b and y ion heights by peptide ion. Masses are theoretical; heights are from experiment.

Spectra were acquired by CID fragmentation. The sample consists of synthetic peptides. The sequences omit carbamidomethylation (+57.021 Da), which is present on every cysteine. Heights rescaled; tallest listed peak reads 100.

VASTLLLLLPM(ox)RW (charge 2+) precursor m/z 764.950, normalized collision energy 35
(361.198) 1 y2
(472.277) 1 b5
(585.361) 3 b6
(605.286) 100 y4
(662.905) 9 b12 2+
(698.445) 8 b7
(718.370) 47 y5
(811.529) 26 b8
(831.455) 16 y6
(924.613) 45 b9
(944.539) 9 y7
(1057.623) 6 y8
(1324.802) 2 b12

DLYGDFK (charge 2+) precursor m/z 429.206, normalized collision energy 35
(229.118) 35 b2
(294.181) 7 y2
(315.150) 2 y5 2+
(392.182) 10 b3
(466.230) 23 y4
(564.230) 5 b5
(629.293) 100 y5

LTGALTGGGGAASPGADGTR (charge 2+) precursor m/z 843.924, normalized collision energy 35
(272.160) 1 b3
(333.188) 13 y3
(343.198) 3 b4
(448.215) 3 y4
(456.282) 6 b5
(508.741) 2 y12 2+
(519.252) 2 y5
(537.252) 1 y13 2+
(557.329) 6 b6
(565.763) 2 y14 2+
(576.274) 3 y6
(614.351) 11 b7
(616.287) 5 y15 2+
(672.829) 6 y16 2+
(673.326) 100 y7
(728.394) 11 b9
(760.358) 56 y8
(785.415) 3 b10
(787.382) 6 y19 2+
(831.396) 26 y9
(856.452) 9 b11
(902.433) 7 y10
(927.489) 21 b12
(959.454) 14 y11
(1014.521) 36 b13
(1016.476) 11 y12
(1073.497) 11 y13
(1130.518) 21 y14
(1231.566) 39 y15
(1239.633) 3 b16
(1344.650) 10 y16
(1354.660) 4 b17
(1512.729) 4 b19

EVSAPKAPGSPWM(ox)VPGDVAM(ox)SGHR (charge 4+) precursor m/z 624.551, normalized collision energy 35
(369.199) 4 y3
(521.740) 9 y10 2+
(524.575) 100 y14 3+
(553.585) 4 y15 3+
(571.275) 7 y11 2+
(572.592) 2 y16 3+
(604.309) 7 b12 2+
(644.792) 13 y12 2+
(703.672) 27 y20 3+
(727.361) 4 b14 2+
(737.832) 7 y13 2+
(756.361) 29 y22 3+
(786.358) 13 y14 2+
(888.399) 4 y8
(906.911) 11 y17 2+
(924.479) 5 b10

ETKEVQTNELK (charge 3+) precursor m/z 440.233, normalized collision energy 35
(260.197) 15 y2
(302.669) 15 y5 2+
(358.185) 8 b6 2+
(366.698) 23 y6 2+
(503.282) 23 y4
(530.251) 8 b9 2+
(586.793) 23 b10 2+
(604.330) 100 y5
(715.362) 8 b6

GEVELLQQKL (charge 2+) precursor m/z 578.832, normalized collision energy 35
(187.071) 4 b2
(260.197) 12 y2
(286.140) 10 b3
(371.745) 2 y6 2+
(388.255) 13 y3
(415.182) 21 b4
(485.800) 23 y8 2+
(513.285) 66 b9 2+
(516.314) 38 y4
(528.266) 31 b5
(550.322) 3 y9 2+
(629.398) 27 y5
(641.350) 100 b6
(742.482) 21 y6
(769.409) 20 b7
(871.525) 18 y7
(897.468) 25 b8
(970.593) 6 y8
(1025.563) 15 b9

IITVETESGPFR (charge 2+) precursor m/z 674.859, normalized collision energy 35
(227.175) 13 b2
(322.187) 1 y2
(328.223) 11 b3
(419.240) 28 y3
(427.292) 6 b4
(461.717) 2 y8 2+
(476.262) 60 y4
(511.251) 2 y9 2+
(556.334) 14 b5
(561.775) 34 y10 2+
(563.294) 53 y5
(618.317) 3 y11 2+
(657.382) 14 b6
(692.336) 28 y6
(786.424) 12 b7
(793.384) 56 y7
(873.456) 17 b8
(922.427) 70 y8
(930.478) 7 b9
(1021.495) 28 y9
(1122.543) 100 y10
(1174.599) 6 b11

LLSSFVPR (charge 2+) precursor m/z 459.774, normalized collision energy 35
(175.119) 1 y1
(227.175) 32 b2
(272.172) 11 y2
(314.207) 8 b3
(346.690) 5 y6 2+
(371.240) 10 y3
(401.239) 11 b4
(403.232) 4 y7 2+
(518.309) 36 y4
(548.308) 5 b5
(605.341) 12 y5
(647.376) 6 b6
(692.373) 100 y6
(805.457) 3 y7

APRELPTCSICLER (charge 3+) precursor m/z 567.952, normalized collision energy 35
(175.119) 5 y1
(227.624) 1 b4 2+
(289.142) 6 y4 2+
(304.162) 14 y2
(325.198) 2 b3
(332.692) 6 b6 2+
(345.684) 10 y5 2+
(383.216) 18 b7 2+
(389.200) 8 y6 2+
(417.246) 21 y3
(454.241) 45 b4
(463.232) 51 b8 2+
(469.215) 28 y7 2+
(506.748) 22 b9 2+
(519.739) 1 y8 2+
(567.325) 2 b5
(568.265) 1 y9 2+
(577.276) 100 y4
(643.305) 18 b11 2+
(664.378) 1 b6
(690.360) 33 y5
(699.847) 17 b12 2+
(764.368) 19 b13 2+
(765.425) 22 b7
(767.379) 3 y12 2+
(777.392) 49 y6
(925.456) 6 b8
(937.423) 13 y7
(1012.488) 5 b9
(1038.471) 3 y8
(1125.572) 3 b10

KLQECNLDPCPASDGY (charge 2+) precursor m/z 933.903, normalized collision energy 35
(354.130) 2 y3
(370.245) 3 b3
(441.162) 8 y4
(499.287) 4 b4
(609.251) 43 y6
(629.781) 1 b10 2+
(659.318) 6 b5
(678.308) 3 b11 2+
(713.826) 6 b12 2+
(757.342) 12 b13 2+
(769.282) 7 y7
(773.361) 7 b6
(814.856) 17 b14 2+
(843.367) 15 b15 2+
(866.335) 86 y8
(886.445) 66 b7
(981.362) 45 y9
(1001.472) 100 b8
(1094.446) 4 y10
(1098.525) 3 b9
(1208.489) 8 y11
(1258.555) 58 b10
(1368.520) 5 y12
(1426.645) 19 b12
(1497.562) 5 y13
(1513.677) 4 b13
(1625.621) 1 y14

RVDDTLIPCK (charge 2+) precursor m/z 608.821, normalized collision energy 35
(307.143) 5 y2
(371.204) 4 b3
(404.196) 62 y3
(486.231) 13 b4
(517.280) 3 y4
(587.278) 2 b5
(700.362) 9 b6
(731.412) 9 y6
(813.446) 100 b7
(846.439) 4 y7
(1070.530) 3 b9

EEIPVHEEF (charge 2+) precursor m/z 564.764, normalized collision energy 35
(166.086) 6 y1
(259.092) 8 b2
(295.129) 1 y2
(353.182) 2 b6 2+
(372.177) 7 b3
(379.179) 48 y6 2+
(417.703) 2 b7 2+
(424.171) 2 y3
(435.721) 5 y7 2+
(482.225) 7 b8 2+
(500.243) 2 y8 2+
(660.299) 2 y5
(757.352) 100 y6
(870.436) 7 y7
(963.442) 6 b8

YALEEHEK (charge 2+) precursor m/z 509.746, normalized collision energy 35
(147.113) 2 y1
(235.108) 35 b2
(276.155) 6 y2
(348.192) 6 b3
(372.172) 2 b6 2+
(392.695) 42 y6 2+
(413.214) 8 y3
(428.214) 19 y7 2+
(436.693) 2 b7 2+
(477.234) 10 b4
(542.257) 19 y4
(606.277) 3 b5
(671.299) 46 y5
(743.336) 10 b6
(784.384) 100 y6
(855.421) 16 y7
(872.378) 10 b7